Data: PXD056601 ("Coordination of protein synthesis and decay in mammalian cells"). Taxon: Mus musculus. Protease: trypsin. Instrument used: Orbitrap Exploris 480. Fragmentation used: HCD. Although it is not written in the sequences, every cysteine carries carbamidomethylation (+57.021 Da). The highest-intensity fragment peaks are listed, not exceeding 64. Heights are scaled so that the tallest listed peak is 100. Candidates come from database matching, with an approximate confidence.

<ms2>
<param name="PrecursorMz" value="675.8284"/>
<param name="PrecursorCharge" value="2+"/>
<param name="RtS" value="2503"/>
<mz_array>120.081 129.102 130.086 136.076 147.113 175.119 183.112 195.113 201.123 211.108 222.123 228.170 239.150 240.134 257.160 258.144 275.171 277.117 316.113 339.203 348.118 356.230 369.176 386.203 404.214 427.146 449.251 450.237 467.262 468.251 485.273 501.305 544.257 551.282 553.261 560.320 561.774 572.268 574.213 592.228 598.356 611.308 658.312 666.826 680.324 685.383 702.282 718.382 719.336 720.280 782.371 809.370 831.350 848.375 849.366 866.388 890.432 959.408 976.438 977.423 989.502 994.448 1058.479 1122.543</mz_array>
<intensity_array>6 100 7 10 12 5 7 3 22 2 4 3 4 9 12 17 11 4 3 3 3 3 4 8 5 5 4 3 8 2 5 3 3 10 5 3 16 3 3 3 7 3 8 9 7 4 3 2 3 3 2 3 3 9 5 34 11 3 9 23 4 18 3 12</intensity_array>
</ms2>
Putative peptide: EVKQGEEFEQK - 0.99
Modifications: none
Elemental formula: C58H91N15O22
Calculated mass: 1349.6463 Da
Precursor error: -3.0 ppm
Intensity explained: 75%
Bond coverage: 10 of 10
Species: Mus musculus
Precursor neutral mass: 1349.642 Da
Order not shown by the fragments: none
Labelled peaks: y1+ (147.113) | y2+ (275.171) | y3+ (404.214) | y4+ (551.282) | y5+ (680.324) | y6+ (809.370) | y7+ (866.388) | y8+ (994.448) | y9+ (1122.543) | y9++ (561.774) | y10++ (611.308) | b4+ (485.273) | y1-H2O+ (129.102) | y1-NH3+ (130.086) | y2-H2O+ (257.160) | y2-NH3+ (258.144) | y3-H2O+ (386.203) | y7-H2O+ (848.375) | y7-NH3+ (849.366) | y8-H2O+ (976.438) | y8-NH3+ (977.423) | y9-NH3++ (553.261) | b2-H2O+ (211.108) | b3-H2O+ (339.203) | b4-H2O+ (467.262) | b7-H2O+ (782.371) | b9-H2O+ (1058.479) | a2+ (201.123) | precursor-H2O++ (666.826) | internal VK (228.170) | internal EF (277.117) | internal GEE (316.113) | internal VKQ (356.230) | Imm-F (120.081)